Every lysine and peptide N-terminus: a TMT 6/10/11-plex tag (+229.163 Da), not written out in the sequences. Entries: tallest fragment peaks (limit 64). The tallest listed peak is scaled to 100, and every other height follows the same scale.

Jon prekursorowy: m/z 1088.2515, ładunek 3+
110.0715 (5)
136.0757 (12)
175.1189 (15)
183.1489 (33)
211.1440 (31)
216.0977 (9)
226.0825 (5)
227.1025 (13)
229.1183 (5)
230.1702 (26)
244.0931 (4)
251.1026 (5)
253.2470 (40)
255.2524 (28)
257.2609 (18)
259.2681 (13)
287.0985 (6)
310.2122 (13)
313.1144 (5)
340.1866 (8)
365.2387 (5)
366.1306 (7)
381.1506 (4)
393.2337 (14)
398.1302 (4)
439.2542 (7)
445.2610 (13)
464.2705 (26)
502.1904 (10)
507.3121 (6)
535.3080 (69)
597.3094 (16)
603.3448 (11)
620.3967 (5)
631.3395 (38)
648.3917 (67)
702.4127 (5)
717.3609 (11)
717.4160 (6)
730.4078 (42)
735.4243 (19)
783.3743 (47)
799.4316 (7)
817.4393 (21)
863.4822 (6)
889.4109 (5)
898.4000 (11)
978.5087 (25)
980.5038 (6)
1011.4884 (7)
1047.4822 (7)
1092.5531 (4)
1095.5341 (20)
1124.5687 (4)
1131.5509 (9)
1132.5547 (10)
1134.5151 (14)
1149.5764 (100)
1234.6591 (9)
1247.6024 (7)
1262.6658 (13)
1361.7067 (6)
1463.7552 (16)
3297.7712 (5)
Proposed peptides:
- YAAISQDNGLVPIVEPEILLDGEHGIDR [good, 90%]
Modifications: only the fixed ones; Error: +7.4 ppm; Explained intensity: 65%; Bonds covered: 17 of 27; Order not shown by the fragments: V11-E15, P16-I18, G22-E23, H24-D27
Annotation: 110.0715 = imm(H), 136.0757 = imm(Y), 175.1189 = y_1, 183.1489 = int. PI-CO, 211.1440 = int. PI, 216.0977 = int. SQ, 227.1025 = int. EP, 229.1183 = int. VE, 230.1702 = intact tag, 244.0931 = int. QD, 287.0985 = int. DNG, 310.2122 = int. LVP, 340.1866 = int. PEI, 365.2387 = a_1, 381.1506 = int. GEHG, 393.2337 = b_1, 439.2542 = int. PIVE, 464.2705 = b_2, 507.3121 = a_3, 535.3080 = b_3, 597.3094 = y_5, 620.3967 = a_4, 648.3917 = b_4, 717.4160 = b_5-H2O, 735.4243 = b_5, 783.3743 = y_7, 863.4822 = b_6, 898.4000 = y_8, 978.5087 = b_7, 1011.4884 = y_9, 1092.5531 = b_8, 1124.5687 = y_10, 1132.5547 = b_9-NH3, 1149.5764 = b_9, 1234.6591 = a_10, 1262.6658 = b_10, 1463.7552 = y_13

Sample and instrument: Sample: Lathyrus oleraceus subsp. oleraceus. The proteins underwent trypsin digestion. The instrument in this experiment was Q Exactive.